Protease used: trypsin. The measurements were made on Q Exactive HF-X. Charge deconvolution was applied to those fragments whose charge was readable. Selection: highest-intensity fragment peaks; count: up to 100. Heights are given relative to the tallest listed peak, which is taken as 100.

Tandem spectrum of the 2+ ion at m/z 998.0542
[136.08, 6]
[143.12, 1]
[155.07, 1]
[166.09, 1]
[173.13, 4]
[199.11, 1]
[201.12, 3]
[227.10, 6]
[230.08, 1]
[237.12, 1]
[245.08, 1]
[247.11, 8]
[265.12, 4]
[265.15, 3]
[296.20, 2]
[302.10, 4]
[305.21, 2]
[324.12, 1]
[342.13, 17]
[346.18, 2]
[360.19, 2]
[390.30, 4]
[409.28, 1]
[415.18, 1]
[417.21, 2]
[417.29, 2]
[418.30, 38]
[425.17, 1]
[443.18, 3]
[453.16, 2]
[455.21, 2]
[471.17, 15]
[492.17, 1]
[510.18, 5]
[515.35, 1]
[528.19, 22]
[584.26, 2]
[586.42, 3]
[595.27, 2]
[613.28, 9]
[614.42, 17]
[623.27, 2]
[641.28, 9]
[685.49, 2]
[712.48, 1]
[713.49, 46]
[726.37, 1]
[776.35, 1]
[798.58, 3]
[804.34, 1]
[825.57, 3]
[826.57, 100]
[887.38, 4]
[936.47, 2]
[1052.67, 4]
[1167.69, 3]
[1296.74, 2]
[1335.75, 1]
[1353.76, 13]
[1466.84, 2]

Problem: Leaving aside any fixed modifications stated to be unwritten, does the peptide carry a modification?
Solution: Yes, it has a TMTpro tag on the N-terminus.

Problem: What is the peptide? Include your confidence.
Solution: (+304.21)-LPVVLPEDEGIYTVF
Match probability: 99%

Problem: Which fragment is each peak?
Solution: {"826.57": "b5", "713.49": "b4", "418.30": "b1", "528.19": "internal PEDEG", "614.42": "b3", "342.13": "internal PED", "471.17": "internal PEDE", "1353.76": "b10", "641.28": "internal PEDEGI", "247.11": "internal YT-H2O", "136.08": "imm. Y", "227.10": "internal PE", "302.10": "internal DEG", "390.30": "a1", "173.13": "internal TV-CO", "1052.67": "b7", "265.12": "internal YT", "265.15": "y2", "798.58": "a5", "1167.69": "b8", "201.12": "internal TV", "586.42": "a3", "1466.84": "b11", "305.21": "tag ion", "1296.74": "b9", "685.49": "a4", "296.20": "internal PVV", "455.21": "internal LPED", "245.08": "internal ED", "415.18": "internal DEGI", "515.35": "b2", "166.09": "y1", "199.11": "internal PE-CO", "1335.75": "b10-H2O", "324.12": "internal PED-H2O", "237.12": "internal YT-CO", "409.28": "internal PVVL"}

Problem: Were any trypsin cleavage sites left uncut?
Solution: No missed sites.